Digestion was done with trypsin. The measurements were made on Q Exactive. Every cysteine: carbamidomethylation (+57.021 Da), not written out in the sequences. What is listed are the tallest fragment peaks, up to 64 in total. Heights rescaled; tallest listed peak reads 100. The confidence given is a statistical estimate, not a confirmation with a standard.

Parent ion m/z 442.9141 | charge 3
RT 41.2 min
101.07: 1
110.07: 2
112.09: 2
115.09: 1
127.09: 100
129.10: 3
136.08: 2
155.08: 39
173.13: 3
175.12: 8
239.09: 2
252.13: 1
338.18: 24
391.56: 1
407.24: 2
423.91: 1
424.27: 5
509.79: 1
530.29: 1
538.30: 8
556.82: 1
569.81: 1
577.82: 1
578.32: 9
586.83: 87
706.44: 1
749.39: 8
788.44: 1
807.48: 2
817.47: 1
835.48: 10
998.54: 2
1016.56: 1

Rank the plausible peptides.
GPPGLRPGKEYR
Assignment confidence: 0.99

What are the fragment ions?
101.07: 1 none
110.07: 2 none
112.09: 2 immonium R-NH3
115.09: 1 none
127.09: 100 a2
129.10: 3 none
136.08: 2 immonium Y
155.08: 39 b2
173.13: 3 none
175.12: 8 y1
239.09: 2 none
252.13: 1 b3
338.18: 24 y2
391.56: 1 y10+++
407.24: 2 none
423.91: 1 y11+++
424.27: 5 none
509.79: 1 y8++
530.29: 1 none
538.30: 8 y9++
556.82: 1 none
569.81: 1 none
577.82: 1 y10-H2O++
578.32: 9 y10-NH3++
586.83: 87 y10++
706.44: 1 none
749.39: 8 y6
788.44: 1 none
807.48: 2 none
817.47: 1 none
835.48: 10 none
998.54: 2 none
1016.56: 1 none